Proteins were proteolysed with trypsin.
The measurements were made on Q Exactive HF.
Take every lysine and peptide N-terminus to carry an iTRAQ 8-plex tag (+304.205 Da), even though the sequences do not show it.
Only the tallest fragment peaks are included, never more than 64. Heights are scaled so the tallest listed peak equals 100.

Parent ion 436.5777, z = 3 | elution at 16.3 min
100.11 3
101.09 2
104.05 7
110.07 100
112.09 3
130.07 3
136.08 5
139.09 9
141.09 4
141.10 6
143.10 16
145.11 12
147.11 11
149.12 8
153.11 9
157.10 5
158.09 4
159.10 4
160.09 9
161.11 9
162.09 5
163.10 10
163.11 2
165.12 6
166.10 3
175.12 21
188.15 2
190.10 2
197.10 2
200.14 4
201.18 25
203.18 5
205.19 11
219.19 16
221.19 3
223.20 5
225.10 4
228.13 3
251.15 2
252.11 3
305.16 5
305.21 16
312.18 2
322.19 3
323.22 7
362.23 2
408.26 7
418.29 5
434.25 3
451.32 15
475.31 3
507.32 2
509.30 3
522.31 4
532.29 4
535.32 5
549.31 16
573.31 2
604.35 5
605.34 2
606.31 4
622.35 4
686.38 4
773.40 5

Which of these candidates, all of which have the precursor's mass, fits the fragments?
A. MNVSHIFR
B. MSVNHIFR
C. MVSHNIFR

MVSHNIFR, choice C. b and y ions with a match: 2 for A, 4 for B and 7 for C.

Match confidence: confident
Identified fragments: 175.12 y1, 322.19 y2, 549.31 y4, 686.38 y5, 773.40 y6, 535.32 b2, 622.35 b3, 158.09 y1-17, 305.16 y2-17, 532.29 y4-17, 604.35 b3-18, 408.26 a1, 507.32 a2, 104.05 immonium M, 110.07 immonium H, 112.09 immonium R-17, 305.21 cleaved tag